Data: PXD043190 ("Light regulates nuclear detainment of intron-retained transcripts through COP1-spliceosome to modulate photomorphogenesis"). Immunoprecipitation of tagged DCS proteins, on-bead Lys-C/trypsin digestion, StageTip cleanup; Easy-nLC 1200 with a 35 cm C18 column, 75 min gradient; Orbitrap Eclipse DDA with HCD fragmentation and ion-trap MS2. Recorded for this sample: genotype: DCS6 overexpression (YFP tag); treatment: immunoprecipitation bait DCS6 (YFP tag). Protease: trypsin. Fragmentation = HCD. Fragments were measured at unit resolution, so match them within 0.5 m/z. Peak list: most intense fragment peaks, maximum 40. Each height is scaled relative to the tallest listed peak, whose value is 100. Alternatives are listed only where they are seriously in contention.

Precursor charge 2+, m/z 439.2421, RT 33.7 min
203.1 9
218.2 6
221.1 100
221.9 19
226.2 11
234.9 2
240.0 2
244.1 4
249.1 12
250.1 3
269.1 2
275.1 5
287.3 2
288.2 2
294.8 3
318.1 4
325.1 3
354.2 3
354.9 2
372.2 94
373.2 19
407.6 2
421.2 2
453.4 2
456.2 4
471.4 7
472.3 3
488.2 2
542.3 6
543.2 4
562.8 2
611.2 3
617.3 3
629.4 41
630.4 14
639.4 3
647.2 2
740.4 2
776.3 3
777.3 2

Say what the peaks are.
{"y2+": 218.2, "y3+": 275.1, "y4+": 372.2, "y5+": 471.4, "y6+": 542.3, "y7+": 629.4, "b2+": 249.1, "y4-H2O+": 354.2, "y7-H2O+": 611.2, "b3-H2O+": 318.1, "b5-H2O+": 488.2, "a2+": 221.1, "y4+ isotope": 373.2, "y5+ isotope": 472.3, "y7+ isotope": 630.4}

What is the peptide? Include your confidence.
TFSAVPGAK
Estimated confidence: confident